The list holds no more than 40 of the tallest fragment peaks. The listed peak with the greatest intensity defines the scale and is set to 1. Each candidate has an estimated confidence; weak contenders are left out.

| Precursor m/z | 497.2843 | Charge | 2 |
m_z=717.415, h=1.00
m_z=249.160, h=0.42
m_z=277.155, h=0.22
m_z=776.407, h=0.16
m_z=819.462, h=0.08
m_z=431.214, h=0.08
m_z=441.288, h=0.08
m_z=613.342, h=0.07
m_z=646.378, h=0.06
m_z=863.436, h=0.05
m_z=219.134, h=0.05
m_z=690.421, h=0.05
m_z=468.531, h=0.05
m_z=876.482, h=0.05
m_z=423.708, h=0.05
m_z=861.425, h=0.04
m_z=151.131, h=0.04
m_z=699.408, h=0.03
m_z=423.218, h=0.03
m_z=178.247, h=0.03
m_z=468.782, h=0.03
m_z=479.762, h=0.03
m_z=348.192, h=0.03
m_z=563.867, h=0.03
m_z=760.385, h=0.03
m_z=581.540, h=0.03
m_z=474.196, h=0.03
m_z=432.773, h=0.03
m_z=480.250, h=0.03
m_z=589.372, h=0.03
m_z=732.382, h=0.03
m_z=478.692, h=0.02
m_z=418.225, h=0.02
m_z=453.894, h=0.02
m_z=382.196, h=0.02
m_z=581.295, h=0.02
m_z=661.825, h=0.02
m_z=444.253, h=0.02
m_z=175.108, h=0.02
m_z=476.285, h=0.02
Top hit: YIAKITEGV
Probability correct: 99%
Not ruled out: none
Monoisotopic mass: 992.5542 Da | Explained intensity: 64% | Bond coverage: 7 of 8 | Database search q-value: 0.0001 | Source protein: Ubiquitin-conjugating enzyme E2 variant 3 (UEVLD, Q8IX04) | Protein positions: 158-166 | Protein's organism: Homo sapiens | Neutral mass: 992.554 Da
Peak labels: 717.415 y7 | 249.160 a2 | 277.155 b2 | 819.462 b7 | 646.378 y6 | 690.421 b6 | 876.482 b8 | 699.408 y7-H2O | 348.192 b3 | 589.372 b5 | 175.108 y2 | 476.285 b4

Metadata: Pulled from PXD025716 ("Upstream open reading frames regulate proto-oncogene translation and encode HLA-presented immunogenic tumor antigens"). Sample species: Homo sapiens. Undigested sample; no protease applied. How were the ions fragmented? By CID.